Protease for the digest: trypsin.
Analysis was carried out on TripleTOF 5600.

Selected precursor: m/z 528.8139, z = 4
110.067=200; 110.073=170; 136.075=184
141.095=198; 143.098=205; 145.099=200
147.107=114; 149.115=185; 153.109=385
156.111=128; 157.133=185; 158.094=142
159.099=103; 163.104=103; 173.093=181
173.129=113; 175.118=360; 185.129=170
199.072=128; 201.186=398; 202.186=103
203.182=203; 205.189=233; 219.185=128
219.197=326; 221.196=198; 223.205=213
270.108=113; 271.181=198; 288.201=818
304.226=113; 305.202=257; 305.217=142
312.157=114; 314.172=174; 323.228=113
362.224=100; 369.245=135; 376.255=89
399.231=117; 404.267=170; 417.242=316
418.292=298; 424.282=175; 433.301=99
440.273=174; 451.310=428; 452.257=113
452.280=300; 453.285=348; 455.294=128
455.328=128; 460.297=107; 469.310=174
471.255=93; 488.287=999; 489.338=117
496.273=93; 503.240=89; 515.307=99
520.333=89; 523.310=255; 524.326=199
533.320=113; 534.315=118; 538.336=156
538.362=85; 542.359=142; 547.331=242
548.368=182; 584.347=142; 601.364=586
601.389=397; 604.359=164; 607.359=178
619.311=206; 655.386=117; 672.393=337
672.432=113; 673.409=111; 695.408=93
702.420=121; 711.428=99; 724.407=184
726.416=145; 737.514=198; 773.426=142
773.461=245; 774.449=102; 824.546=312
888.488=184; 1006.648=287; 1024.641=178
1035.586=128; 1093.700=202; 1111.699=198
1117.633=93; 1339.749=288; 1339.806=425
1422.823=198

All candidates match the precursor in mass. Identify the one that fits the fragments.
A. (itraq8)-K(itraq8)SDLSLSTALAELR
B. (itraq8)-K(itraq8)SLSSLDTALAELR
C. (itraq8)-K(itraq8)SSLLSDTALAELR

B; (itraq8)-K(itraq8)SLSSLDTALAELR. Ion types: b and y; matched: 10 for A, 14 for B and 12 for C.

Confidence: high
Ion assignments: y1-17 158.094, y1 175.118, y2-17 271.181, y2 288.201, internal LAE 314.172, y3-18 399.231, b2-17^2+ 404.267, y3 417.242, b3^2+ 469.310, y4-17 471.255, y4 488.287, y5-17 584.347, y5 601.364, y6-17 655.386, y6 672.393, b1 737.514, y7 773.461, b2 824.546, y8 888.488, b4-18 1006.648, b4 1024.641, b5-18 1093.700, b5 1111.699, b7 1339.806, b8-18 1422.823